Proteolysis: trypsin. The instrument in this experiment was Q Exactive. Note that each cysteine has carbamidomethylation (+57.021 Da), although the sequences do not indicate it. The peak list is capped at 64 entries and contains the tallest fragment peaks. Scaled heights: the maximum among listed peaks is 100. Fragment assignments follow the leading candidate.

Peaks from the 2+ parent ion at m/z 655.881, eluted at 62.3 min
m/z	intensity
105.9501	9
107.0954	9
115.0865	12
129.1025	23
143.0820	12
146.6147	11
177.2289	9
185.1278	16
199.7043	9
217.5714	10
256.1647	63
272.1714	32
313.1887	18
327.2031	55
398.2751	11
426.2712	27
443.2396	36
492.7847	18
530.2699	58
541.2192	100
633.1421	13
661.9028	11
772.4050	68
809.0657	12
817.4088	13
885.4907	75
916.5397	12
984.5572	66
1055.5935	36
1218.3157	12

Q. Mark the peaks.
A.
115.0865  a2
143.0820  b2
185.1278  int(AL)
256.1647  b3
272.1714  y2
327.2031  b4
398.2751  a5
426.2712  b5
443.2396  y4
492.7847  y8^2
530.2699  y5
772.4050  y6
885.4907  y7
984.5572  y8
1055.5935  y9

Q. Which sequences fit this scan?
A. AALAVLK[+114.0429]SGNPR (confidence 99%)

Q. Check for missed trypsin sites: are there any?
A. No site was missed.

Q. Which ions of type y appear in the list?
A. y2, y4, y5, y6, y7, y8 and y9.